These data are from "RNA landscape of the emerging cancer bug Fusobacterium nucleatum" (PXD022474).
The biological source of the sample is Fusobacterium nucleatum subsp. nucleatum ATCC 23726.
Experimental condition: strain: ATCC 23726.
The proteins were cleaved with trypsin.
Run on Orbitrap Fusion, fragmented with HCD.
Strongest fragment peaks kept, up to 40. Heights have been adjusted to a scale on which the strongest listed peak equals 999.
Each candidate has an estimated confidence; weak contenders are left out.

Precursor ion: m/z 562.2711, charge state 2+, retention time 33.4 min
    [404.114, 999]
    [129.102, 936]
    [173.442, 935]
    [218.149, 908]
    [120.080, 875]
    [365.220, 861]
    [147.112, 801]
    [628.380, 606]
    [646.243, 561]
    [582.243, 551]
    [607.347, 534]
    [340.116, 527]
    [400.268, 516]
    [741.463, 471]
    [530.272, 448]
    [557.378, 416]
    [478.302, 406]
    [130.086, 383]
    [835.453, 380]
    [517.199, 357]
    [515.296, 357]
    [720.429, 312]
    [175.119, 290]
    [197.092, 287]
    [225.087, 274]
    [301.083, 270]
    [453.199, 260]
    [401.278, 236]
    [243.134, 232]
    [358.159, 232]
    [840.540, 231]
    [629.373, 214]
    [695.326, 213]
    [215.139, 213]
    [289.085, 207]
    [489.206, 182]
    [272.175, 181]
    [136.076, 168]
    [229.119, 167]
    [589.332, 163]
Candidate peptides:
* [Delta:H(2)C(2)]-M[Oxidation]DDLEIFAK (90%)
PTMs: an acetaldehyde adduct on the N-terminus and oxidation on M1
Intensity explained: 69%
Bond coverage: 7 of 8
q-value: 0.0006
Protein: Riboflavin biosynthesis protein RibBA (ribA, D5RAX5)
Location: 174-182
Labelled peaks: y(1) +K (147.112), y(2) +A (218.149), y(3) +F (365.220), y(4) +I (478.302), y(5) +E (607.347), y(6) +L (720.429), y(7) +D (835.453), b(2) +[Delta:H(2)C(2)]-M[Oxidation]D (289.085), b(3) +D (404.114), b(4) +L (517.199), b(5) +E (646.243), y(1)-H2O (129.102), y(1)-NH3 (130.086), y(5)-H2O (589.332), b(2)-CH4SO (225.087), b(3)-CH4SO (340.116), b(4)-CH4SO (453.199), b(5)-CH4SO (582.243), b(6)-CH4SO (695.326), parent-CH4SO++ (530.272), LE-CO internal (215.139), DL internal (229.119), LE internal (243.134), DLE internal (358.159), Imm-F (120.080)